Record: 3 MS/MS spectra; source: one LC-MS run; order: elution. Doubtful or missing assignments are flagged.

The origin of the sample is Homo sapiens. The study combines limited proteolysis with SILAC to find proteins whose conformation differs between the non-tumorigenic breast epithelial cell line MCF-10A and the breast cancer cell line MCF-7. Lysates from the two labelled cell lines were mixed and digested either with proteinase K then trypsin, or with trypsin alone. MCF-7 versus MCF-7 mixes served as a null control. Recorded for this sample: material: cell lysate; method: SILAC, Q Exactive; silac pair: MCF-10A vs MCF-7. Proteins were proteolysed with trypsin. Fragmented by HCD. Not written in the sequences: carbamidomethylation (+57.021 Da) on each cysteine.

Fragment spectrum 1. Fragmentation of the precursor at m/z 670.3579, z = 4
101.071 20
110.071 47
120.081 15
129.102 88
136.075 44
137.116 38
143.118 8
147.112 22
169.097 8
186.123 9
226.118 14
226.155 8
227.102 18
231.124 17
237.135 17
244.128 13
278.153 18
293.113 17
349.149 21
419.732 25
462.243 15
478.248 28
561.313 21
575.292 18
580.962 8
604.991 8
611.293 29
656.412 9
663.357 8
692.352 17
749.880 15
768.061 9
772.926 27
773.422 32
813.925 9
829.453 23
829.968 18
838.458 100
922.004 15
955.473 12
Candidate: KDVHMPKHPELADKNVPNLHVMK via the M+1 peak
Posterior probability: 0.90
Neutral mass: 2677.402 Da (M+1 peak)
Order not fixed by the main ion series: K1-D2, V3-M5, P6-A12, P17-V21
Explained peaks:
immonium H: 110.071
y1-H2O: 129.102
y1: 147.112
b2-H2O: 226.118
int. PK: 226.155
b2-NH3: 227.102
int. VH: 237.135
b2: 244.128
y2: 278.153
y7(2+): 419.732
b4-H2O: 462.243
b8-H2O(2+): 478.248
int. PNLHV: 561.313
b15(3+): 580.962
b5: 611.293
b12(2+): 692.352
b13(2+): 749.880
b14(2+): 813.925
y7: 838.458

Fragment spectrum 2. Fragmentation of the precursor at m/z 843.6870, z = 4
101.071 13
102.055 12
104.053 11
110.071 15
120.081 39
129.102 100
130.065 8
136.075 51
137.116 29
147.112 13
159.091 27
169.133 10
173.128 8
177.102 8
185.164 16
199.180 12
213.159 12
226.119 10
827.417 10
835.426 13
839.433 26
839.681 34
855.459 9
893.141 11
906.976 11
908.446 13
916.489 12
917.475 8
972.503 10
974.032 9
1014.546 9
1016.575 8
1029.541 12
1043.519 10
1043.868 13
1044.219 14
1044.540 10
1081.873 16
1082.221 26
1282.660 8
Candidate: KDSETGENIRQAASSLQQASLKLFEMAYKK
Posterior probability: 0.60
Neutral mass: 3370.719 Da
Explained peaks:
immonium Q: 101.071
immonium E: 102.055
immonium M: 104.053
immonium F: 120.081
y1-H2O: 129.102
immonium Y: 136.075
y1: 147.112
b2-H2O: 226.119
b16-H2O(2+): 835.426
precursor-NH3(4+): 839.433
precursor-NH3(4+) isotope: 839.681
b17(2+): 908.446
y27(3+): 1014.546
y8: 1029.541
y28(3+): 1043.519
y29(3+): 1081.873

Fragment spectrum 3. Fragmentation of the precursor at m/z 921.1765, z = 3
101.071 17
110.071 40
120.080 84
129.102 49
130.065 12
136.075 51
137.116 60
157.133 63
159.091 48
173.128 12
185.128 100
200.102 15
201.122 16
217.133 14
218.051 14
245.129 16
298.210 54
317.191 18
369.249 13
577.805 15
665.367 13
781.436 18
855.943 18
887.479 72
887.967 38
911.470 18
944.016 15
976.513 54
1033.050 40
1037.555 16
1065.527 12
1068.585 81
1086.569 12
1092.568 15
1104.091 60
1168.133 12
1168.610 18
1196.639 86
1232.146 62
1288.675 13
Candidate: ALLAGQAALLQALMELAPASAPARDAAR via the M+1 peak
Posterior probability: 0.90
From protein: Protein HGH1 homolog (HGH1, Q9BTY7)
Neutral mass: 2760.508 Da (M+1 peak)
Order not fixed by the main ion series: A1-L2, L10-Q11, A12-D25, A26-R28
Explained peaks:
immonium Q: 101.071
a2: 157.133
b2: 185.128
int. QA: 200.102
int. LM: 245.129
b3: 298.210
y3: 317.191
b4: 369.249
y17(2+): 855.943
y18-NH3(2+): 911.470
y19(2+): 976.513
y20(2+): 1033.050
y11-NH3: 1065.527
y21(2+): 1068.585
y22(2+): 1104.091
y23(2+): 1168.133
y24(2+): 1196.639
y25(2+): 1232.146
y26(2+): 1288.675